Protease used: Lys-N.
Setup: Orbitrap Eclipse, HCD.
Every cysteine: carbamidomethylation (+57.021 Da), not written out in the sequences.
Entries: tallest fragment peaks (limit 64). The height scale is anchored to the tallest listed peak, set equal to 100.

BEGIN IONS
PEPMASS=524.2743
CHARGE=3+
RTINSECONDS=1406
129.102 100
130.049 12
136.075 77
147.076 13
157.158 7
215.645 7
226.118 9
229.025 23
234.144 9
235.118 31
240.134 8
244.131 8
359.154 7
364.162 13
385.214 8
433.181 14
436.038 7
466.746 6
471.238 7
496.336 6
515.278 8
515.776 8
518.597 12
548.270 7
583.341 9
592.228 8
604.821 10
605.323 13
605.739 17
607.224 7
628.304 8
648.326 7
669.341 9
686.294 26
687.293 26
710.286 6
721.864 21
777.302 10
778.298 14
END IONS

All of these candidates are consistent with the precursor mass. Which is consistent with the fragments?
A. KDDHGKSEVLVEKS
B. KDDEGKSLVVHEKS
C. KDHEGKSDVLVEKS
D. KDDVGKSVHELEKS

Pick D, KDDVGKSVHELEKS. Matched fragment ions of the b and y series: 6 for A, 6 for B, 5 for C and 8 for D.

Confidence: 99%
Interpreted peaks: 721.864 y13^2; 605.323 y5; 518.597 prec-NH3^3; 604.821 b11^2; 234.144 y2; 669.341 b12^2; 226.118 b2-H2O; 244.131 b2; 548.270 b10^2; 359.154 b3